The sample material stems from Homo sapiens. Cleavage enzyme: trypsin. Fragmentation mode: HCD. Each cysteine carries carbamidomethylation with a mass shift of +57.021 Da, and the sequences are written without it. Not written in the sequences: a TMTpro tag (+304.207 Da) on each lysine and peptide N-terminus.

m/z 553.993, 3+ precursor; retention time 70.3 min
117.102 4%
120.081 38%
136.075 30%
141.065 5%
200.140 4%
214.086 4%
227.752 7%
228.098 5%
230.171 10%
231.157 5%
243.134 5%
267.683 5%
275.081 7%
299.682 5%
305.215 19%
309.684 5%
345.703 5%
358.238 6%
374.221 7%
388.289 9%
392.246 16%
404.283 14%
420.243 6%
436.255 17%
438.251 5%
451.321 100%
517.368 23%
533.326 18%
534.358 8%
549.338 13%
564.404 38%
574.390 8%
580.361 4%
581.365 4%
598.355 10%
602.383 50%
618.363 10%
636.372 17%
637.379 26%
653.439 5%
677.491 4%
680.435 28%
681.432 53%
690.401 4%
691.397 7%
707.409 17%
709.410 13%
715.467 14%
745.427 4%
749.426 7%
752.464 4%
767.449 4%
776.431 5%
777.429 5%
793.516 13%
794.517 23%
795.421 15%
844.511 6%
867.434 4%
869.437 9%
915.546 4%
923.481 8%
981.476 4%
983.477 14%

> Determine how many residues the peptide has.
9 amino acid residues.

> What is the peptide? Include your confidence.
SPIIEAFM(+15.99)K
Estimated probability: 0.99
Other candidates: none in contention

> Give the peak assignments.
y1 at 451.321; b3 at 602.383; imm F at 120.081; cleaved tag at 305.215; b1 at 392.246; b4 at 715.467; y2 at 598.355; y2-CH4SO at 534.358; a3 at 574.390; b5 at 844.511; y2^2 at 299.682; y2-CH4SO^2 at 267.683; y4-CH4SO at 752.464; y3 at 745.427; b6 at 915.546